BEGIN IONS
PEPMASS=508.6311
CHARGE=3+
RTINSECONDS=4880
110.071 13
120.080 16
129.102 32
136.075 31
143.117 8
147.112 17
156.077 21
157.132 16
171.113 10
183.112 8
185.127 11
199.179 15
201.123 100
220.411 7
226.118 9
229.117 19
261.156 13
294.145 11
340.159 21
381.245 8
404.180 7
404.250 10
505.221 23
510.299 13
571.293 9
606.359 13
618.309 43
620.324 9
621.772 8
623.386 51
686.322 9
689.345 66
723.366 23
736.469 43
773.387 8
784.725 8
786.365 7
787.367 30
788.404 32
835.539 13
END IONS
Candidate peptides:
  KNPLGLIVALDENK: 0.99
Modifications: none; Formula: C68H118N18O21; Monoisotopic mass: 1522.8719 Da; Error: -0.3 ppm; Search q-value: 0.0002; Neutral mass: 1522.871 Da
Annotation:
129.102 y(1)-H2O
143.117 int(LG-CO)
147.112 y(1)
157.132 int(AL-CO)
171.113 int(LG)
185.127 int(AL)
201.123 int(LD-CO)
226.118 b(2)-NH3
229.117 int(LD)
261.156 y(2)
381.245 int(PLGL)
505.221 y(4)
510.299 b(5)
606.359 b(6)-NH3
618.309 y(5)
623.386 b(6)
689.345 y(6)
736.469 b(7)
788.404 y(7)
835.539 b(8)

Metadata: Sample details: strain: C57BL/6J; material: feces; treatment: 20% casein protein diet. The peptides come from proteins digested with trypsin. Acquired on Q Exactive HF with HCD.